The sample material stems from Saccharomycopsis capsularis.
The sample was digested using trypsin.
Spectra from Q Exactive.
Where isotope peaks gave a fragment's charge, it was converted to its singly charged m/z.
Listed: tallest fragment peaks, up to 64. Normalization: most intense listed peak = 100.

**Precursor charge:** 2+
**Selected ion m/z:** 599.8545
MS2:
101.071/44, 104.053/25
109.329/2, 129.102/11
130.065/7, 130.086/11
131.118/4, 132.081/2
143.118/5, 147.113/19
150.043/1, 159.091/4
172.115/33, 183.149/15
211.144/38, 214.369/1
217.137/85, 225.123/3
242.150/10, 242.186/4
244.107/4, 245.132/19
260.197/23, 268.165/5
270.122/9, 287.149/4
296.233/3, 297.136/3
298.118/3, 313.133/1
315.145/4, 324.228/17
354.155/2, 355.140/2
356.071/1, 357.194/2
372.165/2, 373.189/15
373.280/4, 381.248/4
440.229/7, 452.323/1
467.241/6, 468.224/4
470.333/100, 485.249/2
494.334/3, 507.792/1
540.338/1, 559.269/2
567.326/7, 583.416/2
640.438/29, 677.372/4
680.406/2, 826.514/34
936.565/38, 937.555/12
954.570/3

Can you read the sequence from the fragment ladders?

Neutral mass 1197.694 Da (precursor m/z 599.8545, 2+).

The y ladder begins at 19.018 (water plus a proton) and is read from the C-terminus:
y1 147.113: +128.095 = K
y2 260.197: +113.084 = L/I
y3 373.280: +113.083 = L/I
y4 470.333: +97.053 = P
y5 583.416: +113.083 = L/I
y6 640.438: +57.022 = G
y7 826.514: +186.076 = W
y8 954.570: +128.056 = Q
Delta (MH+ - last y): 244.13 = a gap that could be F + P, or L/I + M

In the b series, reading runs from the N-terminus and begins at a proton (1.007):
b2 245.132: +244.125 = a gap that could be F + P, or L/I + M
b3 373.189: +128.057 = Q
b4 559.269: +186.080 = W

The steps fix <gap 244.125>QWGLPLLK, where a mass stands for residues that they leave open. Leu and Ile weigh the same, so both are written L.

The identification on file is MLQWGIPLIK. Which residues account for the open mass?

244.125: ML, 244.125 by calculation
The peptide's calculated mass is 1197.694 Da.

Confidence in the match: 99%
Ion assignments:
101.071: Imm-Q
104.053: Imm-M
129.102: y1-H2O
130.086: y1-NH3
147.113: y1
159.091: Imm-W
183.149: int. IP-CO
211.144: int. IP
217.137: a2
242.150: int. LQ
242.186: y2-H2O
244.107: int. WG
245.132: b2
260.197: y2
268.165: int. GIP
287.149: int. QW-CO
315.145: int. QW
324.228: int. IPL
357.194: int. WGI
372.165: int. QWG
373.189: b3
373.280: y3
381.248: int. GIPL
452.323: y4-H2O
470.333: y4
485.249: int. LQWG
559.269: b4
583.416: y5
640.438: y6
826.514: y7
937.555: y8-NH3
954.570: y8